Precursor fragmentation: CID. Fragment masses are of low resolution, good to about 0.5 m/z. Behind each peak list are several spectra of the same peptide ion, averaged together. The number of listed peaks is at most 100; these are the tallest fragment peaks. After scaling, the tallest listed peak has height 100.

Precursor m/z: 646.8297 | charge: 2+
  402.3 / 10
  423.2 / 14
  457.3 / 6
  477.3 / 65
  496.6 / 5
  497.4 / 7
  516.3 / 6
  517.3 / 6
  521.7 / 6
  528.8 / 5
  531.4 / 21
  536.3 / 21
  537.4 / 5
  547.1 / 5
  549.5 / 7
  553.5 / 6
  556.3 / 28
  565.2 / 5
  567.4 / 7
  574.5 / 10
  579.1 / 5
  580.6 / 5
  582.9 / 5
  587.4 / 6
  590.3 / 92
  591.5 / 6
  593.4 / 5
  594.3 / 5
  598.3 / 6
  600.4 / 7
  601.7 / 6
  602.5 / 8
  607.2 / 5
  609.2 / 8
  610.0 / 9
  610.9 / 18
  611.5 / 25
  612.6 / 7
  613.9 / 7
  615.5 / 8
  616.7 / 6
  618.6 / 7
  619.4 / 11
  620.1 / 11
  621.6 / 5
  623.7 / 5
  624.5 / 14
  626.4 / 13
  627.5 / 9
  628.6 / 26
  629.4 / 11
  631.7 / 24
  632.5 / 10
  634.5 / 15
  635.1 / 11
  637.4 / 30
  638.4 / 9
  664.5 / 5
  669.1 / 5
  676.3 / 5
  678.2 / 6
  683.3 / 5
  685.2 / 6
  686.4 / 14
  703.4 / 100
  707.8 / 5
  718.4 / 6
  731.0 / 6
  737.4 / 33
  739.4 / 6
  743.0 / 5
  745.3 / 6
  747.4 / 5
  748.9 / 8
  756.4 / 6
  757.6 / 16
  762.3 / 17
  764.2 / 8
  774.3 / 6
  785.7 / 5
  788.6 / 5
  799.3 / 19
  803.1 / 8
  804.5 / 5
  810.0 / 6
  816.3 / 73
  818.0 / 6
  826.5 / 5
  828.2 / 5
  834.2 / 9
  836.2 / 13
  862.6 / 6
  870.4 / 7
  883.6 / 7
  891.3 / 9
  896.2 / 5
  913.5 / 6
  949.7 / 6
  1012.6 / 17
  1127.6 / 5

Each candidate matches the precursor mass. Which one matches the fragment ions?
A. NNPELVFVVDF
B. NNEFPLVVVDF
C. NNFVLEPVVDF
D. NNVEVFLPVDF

Option D, NNVEVFLPVDF. b and y ions that find a matching peak: 4 for A, 5 for B, 4 for C and 11 for D.

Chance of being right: 99%
Fragment assignments: 703.4 = b6, 590.3 = y5, 816.3 = b7, 477.3 = y4, 737.4 = y6, 637.4 = precursor-H2O^2, 556.3 = b5, 1012.6 = b9, 686.4 = b6-NH3, 913.5 = b8, 457.3 = b4, 1127.6 = b10